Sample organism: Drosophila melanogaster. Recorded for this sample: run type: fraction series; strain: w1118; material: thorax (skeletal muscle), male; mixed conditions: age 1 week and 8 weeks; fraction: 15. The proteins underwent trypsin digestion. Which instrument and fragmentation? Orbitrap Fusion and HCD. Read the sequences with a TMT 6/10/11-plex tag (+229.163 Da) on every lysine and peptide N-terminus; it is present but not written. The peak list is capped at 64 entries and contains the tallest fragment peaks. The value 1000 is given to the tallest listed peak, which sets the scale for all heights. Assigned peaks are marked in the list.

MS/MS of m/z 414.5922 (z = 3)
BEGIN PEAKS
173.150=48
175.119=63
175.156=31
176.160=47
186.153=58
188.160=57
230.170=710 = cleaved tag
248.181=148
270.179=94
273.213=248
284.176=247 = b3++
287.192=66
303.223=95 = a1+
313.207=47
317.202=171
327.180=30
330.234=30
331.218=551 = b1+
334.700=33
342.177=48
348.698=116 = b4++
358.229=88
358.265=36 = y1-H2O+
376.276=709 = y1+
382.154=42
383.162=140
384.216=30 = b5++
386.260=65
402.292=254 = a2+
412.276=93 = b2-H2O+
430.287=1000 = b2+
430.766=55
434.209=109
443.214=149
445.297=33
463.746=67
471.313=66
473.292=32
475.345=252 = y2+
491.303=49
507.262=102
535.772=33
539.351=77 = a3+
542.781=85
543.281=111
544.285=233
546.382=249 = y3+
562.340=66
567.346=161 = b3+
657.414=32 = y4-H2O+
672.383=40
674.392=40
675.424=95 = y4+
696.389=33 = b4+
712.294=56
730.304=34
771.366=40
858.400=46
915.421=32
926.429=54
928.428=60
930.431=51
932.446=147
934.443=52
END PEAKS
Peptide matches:
- TVHEAVK (very high)
Elemental formula: C50[13C]8H98N12[15N]2O15 | Calculated mass: 1240.7545 Da | Precursor error: +0.2 ppm | Share of listed intensity explained: 58% | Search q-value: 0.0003 | Residues the ladder does not order: none